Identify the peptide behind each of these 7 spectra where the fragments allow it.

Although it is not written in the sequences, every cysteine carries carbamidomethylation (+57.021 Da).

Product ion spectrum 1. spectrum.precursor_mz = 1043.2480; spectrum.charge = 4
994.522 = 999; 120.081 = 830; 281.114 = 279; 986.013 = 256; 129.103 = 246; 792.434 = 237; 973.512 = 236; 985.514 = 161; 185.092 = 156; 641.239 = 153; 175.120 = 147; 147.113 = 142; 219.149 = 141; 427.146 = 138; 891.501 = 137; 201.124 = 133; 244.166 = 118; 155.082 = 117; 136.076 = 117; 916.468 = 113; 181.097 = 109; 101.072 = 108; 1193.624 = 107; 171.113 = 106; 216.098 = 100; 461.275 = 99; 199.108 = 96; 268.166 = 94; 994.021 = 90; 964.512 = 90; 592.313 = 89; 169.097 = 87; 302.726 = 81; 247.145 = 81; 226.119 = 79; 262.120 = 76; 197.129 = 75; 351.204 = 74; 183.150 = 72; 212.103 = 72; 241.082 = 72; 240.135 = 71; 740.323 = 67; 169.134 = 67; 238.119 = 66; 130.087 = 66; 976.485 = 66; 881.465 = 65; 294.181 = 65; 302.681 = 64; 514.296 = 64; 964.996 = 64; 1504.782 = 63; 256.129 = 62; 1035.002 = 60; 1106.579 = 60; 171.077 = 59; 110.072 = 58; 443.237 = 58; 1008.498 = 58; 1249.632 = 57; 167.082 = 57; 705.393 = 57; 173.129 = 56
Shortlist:
1. VFSDDGNY[Phospho]SLANTPGLTTLSSPTGSTPTLSSQVSLMNSIK selected as M+2, probability 0.25
2. VFSDDGNYSLANT[Phospho]PGLTTLSSPTGSTPTLSSQVSLMNSIK selected as M+2, probability 0.15
3. VFSDDGNYSLANTPGLTTLSS[Phospho]PTGSTPTLSSQVSLMNSIK selected as M+2, probability 0.10
4. VFSDDGNYS[Phospho]LANTPGLTTLSSPTGSTPTLSSQVSLMNSIK selected as M+2, probability 0.10
The peaks do not settle the modification site.
Peak identities for the first candidate: 101.072: Imm-Q | 120.081: Imm-F | 129.103: y(1)-H2O | 130.087: y(1)-NH3 | 136.076: Imm-Y | 147.113: y(1) | 219.149: a(2) | 238.119: internal-TPG-H2O | 247.145: b(2) | 256.129: internal-TPG | 268.166: internal-PGL | 461.275: y(4) | 592.313: y(5) | 705.393: y(6) | 792.434: y(7) | 891.501: y(8) | 1106.579: y(10) | 1193.624: y(11) | 1504.782: y(14)

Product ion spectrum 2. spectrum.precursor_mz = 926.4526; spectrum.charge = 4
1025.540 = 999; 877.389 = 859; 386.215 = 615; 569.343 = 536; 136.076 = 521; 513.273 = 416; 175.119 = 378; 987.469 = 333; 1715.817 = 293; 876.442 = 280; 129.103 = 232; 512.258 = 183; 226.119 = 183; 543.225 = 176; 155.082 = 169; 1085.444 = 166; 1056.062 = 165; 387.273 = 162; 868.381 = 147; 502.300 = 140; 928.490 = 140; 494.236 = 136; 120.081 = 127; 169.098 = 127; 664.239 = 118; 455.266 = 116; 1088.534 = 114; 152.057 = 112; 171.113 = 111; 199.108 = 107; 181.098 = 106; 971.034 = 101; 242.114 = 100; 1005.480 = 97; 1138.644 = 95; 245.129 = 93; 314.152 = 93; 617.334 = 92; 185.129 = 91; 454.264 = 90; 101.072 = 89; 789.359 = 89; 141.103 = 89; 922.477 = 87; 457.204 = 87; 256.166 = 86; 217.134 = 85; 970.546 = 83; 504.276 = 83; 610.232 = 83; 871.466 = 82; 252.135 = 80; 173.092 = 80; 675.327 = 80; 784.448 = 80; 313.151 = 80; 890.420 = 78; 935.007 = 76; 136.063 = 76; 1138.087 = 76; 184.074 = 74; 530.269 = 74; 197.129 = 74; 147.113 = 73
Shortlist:
1. KPQTPQGGAGLPGRPVQQAAGGGYGGGATPTNYGS[Phospho]PGGR selected as M+1, probability 0.90
Bonds covered: 8 of 38
Stretches of unproven order: K1-T4, P5-G10, L11-A19, A20-G23, Y24-T29, P30-Y33, G34-S35, P36-G38
Peak identities: 101.072: Imm-Q | 136.076: Imm-Y | 169.098: b(3)-NH3++ | 175.119: y(1) | 313.151: internal-PTN | 386.215: y(4) | 455.266: b(4) | 494.236: y(10)-H3PO4++ | 512.258: y(6)-H3PO4 | 543.225: y(10)++ | 610.232: y(6) | 675.327: y(7)-H3PO4 | 789.359: y(8)-H3PO4 | 890.420: y(9)-H3PO4 | 922.477: b(10) | 935.007: b(19)++ | 987.469: y(10)-H3PO4 | 1056.062: b(23)++ | 1085.444: y(10)

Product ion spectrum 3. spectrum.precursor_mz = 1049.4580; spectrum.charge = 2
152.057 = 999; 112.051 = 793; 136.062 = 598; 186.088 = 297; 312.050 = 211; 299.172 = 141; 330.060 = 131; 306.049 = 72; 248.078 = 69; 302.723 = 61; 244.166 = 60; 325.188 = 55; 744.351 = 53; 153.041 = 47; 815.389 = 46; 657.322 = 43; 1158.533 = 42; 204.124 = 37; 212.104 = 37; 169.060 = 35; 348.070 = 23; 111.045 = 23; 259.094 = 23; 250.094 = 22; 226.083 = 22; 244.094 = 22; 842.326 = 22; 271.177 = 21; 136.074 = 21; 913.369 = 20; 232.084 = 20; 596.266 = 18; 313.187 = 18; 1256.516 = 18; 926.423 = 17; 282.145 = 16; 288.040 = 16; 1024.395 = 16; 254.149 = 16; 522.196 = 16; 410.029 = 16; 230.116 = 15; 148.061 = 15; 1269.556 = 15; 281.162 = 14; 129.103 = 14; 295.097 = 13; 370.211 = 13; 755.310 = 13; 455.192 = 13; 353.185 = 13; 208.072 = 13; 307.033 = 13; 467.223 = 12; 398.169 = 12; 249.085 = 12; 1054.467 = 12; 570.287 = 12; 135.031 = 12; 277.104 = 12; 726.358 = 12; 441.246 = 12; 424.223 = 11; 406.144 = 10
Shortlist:
1. ANLADGATQSQQASSEQS[Phospho]PK, probability 0.98
Bonds covered: 7 of 19
Stretches of unproven order: A1-N2, D5-Q9, S10-Q12, S14-S18, P19-K20
Peak identities: 129.103: y(1)-H2O | 169.060: b(2)-NH3 | 186.088: b(2) | 212.104: internal-GAT-H2O | 230.116: internal-GAT | 244.094: internal-ADG | 244.166: y(2) | 271.177: a(3) | 281.162: b(3)-H2O | 282.145: b(3)-NH3 | 299.172: b(3) | 313.187: y(3)-H3PO4 | 353.185: b(4)-NH3 | 370.211: b(4) | 441.246: y(4)-H3PO4 | 467.223: b(5)-H2O | 522.196: y(4)-NH3 | 570.287: y(5)-H3PO4 | 596.266: b(7)-NH3 | 657.322: y(6)-H3PO4 | 744.351: y(7)-H3PO4 | 815.389: y(8)-H3PO4 | 842.326: y(7) | 913.369: y(8) | 1024.395: y(9)-NH3 | 1158.533: y(11)-H3PO4 | 1256.516: y(11)

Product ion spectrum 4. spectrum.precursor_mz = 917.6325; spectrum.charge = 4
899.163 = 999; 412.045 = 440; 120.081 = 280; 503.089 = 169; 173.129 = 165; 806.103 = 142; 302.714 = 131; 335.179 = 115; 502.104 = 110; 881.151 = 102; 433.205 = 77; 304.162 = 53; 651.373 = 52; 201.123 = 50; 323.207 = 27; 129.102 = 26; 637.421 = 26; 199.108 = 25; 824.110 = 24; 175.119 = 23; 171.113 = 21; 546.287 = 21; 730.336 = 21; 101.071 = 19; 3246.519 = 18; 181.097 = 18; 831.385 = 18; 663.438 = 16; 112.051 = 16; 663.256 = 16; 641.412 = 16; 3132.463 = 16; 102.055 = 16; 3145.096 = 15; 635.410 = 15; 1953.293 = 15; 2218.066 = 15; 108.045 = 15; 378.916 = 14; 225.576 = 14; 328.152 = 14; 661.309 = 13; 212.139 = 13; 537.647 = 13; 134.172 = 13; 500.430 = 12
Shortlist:
1. TVPTESFFNFFS[Phospho]PPKAPTDDDESTTS[Phospho]DIEER selected as M+1, probability 0.35
2. TVPTES[Phospho]FFNFFSPPKAPTDDDESTTS[Phospho]DIEER selected as M+1, probability 0.15
3. TVPT[Phospho]ESFFNFFSPPKAPTDDDESTTS[Phospho]DIEER selected as M+1, probability 0.10
4. TVPTESFFNFFS[Phospho]PPKAPTDDDESTT[Phospho]SDIEER selected as M+1, probability 0.05
The peaks do not settle the modification site.
Peak identities for the first candidate: 102.055: Imm-E | 120.081: Imm-F | 173.129: a(2) | 175.119: y(1) | 201.123: b(2) | 304.162: y(2) | 323.207: internal-PPK | 328.152: internal-PTE | 433.205: y(3) | 546.287: y(4) | 661.309: y(5) | 730.336: y(6)-H3PO4 | 831.385: y(7)-H3PO4

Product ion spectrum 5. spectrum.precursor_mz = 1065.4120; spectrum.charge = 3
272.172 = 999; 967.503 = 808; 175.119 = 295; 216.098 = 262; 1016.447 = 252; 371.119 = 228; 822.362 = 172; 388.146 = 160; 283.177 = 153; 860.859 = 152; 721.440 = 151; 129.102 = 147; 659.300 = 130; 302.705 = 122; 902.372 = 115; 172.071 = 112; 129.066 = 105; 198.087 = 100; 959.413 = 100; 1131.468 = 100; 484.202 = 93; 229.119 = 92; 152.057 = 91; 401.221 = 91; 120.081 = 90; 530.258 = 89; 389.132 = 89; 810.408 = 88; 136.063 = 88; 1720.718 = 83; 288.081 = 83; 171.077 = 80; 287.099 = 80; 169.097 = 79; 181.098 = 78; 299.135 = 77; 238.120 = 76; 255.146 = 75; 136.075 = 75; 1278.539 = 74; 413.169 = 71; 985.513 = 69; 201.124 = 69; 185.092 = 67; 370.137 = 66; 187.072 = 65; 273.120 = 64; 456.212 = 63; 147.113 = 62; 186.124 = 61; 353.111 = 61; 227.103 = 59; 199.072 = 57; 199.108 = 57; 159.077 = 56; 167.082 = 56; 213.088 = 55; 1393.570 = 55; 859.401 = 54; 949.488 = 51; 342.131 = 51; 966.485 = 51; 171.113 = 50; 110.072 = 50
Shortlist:
1. TNGDIDMSSADANT[Phospho]PTEDFDGHYEEEPR selected as M+1, probability 0.85
2. TNGDIDMS[Phospho]SADANTPTEDFDGHYEEEPR selected as M+1, probability 0.10
3. TNGDIDMSS[Phospho]ADANTPTEDFDGHYEEEPR selected as M+1, probability 0.05
The peaks do not settle the modification site.
Bonds covered: 14 of 27
Stretches of unproven order: T1-N2, I5-T14, P15-E17
Peak identities for the first candidate: 110.072: Imm-H | 120.081: Imm-F | 136.075: Imm-Y | 159.077: internal-SA | 171.113: internal-PT-CO | 172.071: internal-NG | 175.119: y(1) | 181.098: internal-PT-H2O | 187.072: internal-AD | 198.087: b(2)-H2O | 199.072: b(2)-NH3 | 199.108: internal-PT | 201.124: internal-DI-CO | 216.098: b(2) | 227.103: internal-EP | 229.119: internal-DI | 255.146: y(2)-NH3 | 272.172: y(2) | 273.120: b(3) | 287.099: internal-NGD | 370.137: b(4)-H2O | 371.119: b(4)-NH3 | 388.146: b(4) | 484.202: b(5)-NH3 | 530.258: y(4) | 659.300: y(5) | 822.362: y(6) | 860.859: y(14)++ | 902.372: y(15)-H3PO4++ | 959.413: y(7) | 1016.447: y(8) | 1131.468: y(9) | 1278.539: y(10) | 1393.570: y(11) | 1720.718: y(14)

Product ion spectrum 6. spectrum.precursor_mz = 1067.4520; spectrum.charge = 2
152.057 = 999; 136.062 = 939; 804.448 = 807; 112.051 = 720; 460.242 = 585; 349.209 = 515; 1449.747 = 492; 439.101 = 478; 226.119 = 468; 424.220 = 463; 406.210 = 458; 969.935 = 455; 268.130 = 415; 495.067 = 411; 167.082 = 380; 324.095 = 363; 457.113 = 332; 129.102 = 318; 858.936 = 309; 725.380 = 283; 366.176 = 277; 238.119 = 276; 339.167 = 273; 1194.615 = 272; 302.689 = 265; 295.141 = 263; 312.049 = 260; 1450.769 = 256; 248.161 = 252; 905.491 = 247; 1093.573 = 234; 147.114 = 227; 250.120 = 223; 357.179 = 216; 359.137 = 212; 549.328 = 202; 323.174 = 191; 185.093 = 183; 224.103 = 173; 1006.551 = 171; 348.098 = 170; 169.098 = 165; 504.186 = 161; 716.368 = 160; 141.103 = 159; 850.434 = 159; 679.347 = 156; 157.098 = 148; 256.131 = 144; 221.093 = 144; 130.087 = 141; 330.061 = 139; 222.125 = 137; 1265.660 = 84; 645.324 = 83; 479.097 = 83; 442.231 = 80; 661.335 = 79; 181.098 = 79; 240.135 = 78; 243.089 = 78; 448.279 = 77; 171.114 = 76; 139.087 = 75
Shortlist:
1. APSQPQY[Phospho]SGSGAGGYGGAPSEK selected as M+1, probability 0.15
2. APSQPQYS[Phospho]GSGAGGYGGAPSEK selected as M+1, probability 0.15
3. APSQPQYSGS[Phospho]GAGGYGGAPSEK selected as M+1, probability 0.15
4. APSQPQYSGSGAGGY[Phospho]GGAPSEK selected as M+1, probability 0.10
The peaks do not settle the modification site.
Peak identities for the first candidate: 129.102: y(1)-H2O | 130.087: y(1)-NH3 | 141.103: a(2) | 147.114: y(1) | 169.098: b(2) | 238.119: b(3)-H2O | 256.131: b(3) | 366.176: b(4)-H2O | 442.231: y(4)-H2O | 460.242: y(4) | 645.324: y(7)

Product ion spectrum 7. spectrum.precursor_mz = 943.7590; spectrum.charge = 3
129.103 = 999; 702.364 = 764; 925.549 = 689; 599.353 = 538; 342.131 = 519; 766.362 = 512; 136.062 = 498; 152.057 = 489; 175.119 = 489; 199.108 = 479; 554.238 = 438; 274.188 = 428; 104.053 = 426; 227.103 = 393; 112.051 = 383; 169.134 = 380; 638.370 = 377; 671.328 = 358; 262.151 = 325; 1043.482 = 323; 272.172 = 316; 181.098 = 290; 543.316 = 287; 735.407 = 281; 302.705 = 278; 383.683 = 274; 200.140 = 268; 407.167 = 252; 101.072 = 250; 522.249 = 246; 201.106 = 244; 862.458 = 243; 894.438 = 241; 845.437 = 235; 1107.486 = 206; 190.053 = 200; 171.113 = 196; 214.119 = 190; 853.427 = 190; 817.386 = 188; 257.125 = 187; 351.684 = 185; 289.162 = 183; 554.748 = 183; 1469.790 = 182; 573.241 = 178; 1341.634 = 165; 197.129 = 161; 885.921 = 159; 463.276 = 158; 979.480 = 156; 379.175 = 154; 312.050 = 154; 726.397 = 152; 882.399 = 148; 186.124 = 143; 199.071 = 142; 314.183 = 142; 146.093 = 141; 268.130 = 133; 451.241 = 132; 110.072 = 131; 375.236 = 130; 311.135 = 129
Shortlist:
1. MPPSQS[Phospho]GS[Phospho]PGSSVPTSSATPTKPVEVR selected as M+1, probability 0.10
2. MPPSQSGS[Phospho]PGSS[Phospho]VPTSSATPTKPVEVR selected as M+1, probability 0.10
3. MPPS[Phospho]QSGS[Phospho]PGSSVPTSSATPTKPVEVR selected as M+1, probability 0.10
4. MPPSQSGS[Phospho]PGS[Phospho]SVPTSSATPTKPVEVR selected as M+1, probability 0.05
The peaks do not settle the modification site.
Peak identities for the first candidate: 101.072: Imm-Q | 104.053: Imm-M | 175.119: y(1) | 201.106: a(2) | 274.188: y(2) | 463.276: y(8)++ | 599.353: y(5) | 726.397: y(14)-H2O++ | 735.407: y(14)++ | 925.549: y(8) | 1469.790: y(14)

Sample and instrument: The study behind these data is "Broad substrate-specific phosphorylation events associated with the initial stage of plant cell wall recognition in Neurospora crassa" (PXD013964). Sample origin: Neurospora crassa. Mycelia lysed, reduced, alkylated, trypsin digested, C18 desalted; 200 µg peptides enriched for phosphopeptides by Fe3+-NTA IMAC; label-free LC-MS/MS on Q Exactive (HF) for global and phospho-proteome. Protease for the digest: trypsin.